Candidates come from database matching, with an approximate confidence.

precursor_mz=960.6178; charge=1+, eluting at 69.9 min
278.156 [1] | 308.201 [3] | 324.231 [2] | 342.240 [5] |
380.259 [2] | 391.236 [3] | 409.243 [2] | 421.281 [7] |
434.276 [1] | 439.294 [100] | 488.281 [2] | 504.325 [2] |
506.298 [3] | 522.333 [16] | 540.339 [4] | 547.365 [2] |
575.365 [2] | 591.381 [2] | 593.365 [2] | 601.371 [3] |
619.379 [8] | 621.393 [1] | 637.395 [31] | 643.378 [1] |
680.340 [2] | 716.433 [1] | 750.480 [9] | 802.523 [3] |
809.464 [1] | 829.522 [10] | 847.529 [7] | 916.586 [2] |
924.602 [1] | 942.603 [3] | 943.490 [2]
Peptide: IPLPTPPII - high
Theoretical neutral mass: 959.6056 Da
Error: +5.2 ppm
Matched intensity: 89%
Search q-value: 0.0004
Protein: Epithelial splicing regulatory protein 1 (ESRP1, Q6NXG1)
Neutral mass: 959.611 Da
Order not fixed by the main ion series: none
Ions assigned:
y3: 342.240
y4: 439.294
y5: 540.339
y6: 637.395
y7: 750.480
y8: 847.529
b3: 324.231
b4: 421.281
b5: 522.333
b6: 619.379
b7: 716.433
b8: 829.522
b5-H2O: 504.325
b6-H2O: 601.371
a6: 591.381
parent-H2O: 942.603
internal-PLP: 308.201
internal-PLPT: 409.243
internal-PLPTP: 506.298

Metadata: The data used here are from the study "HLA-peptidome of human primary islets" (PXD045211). Sampled organism(s): Homo sapiens. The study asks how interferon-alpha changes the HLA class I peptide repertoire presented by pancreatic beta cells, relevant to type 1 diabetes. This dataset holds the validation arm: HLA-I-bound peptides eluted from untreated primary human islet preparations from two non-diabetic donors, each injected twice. Sample conditions: material: pancreatic islets; clinical group: non-diabetic donor; treatment: none (untreated); extract: HLA class I-bound peptides (W6/32 immunoprecipitation). The samples were not digested with a protease. Tandem mass spectra were obtained on timsTOF SCP.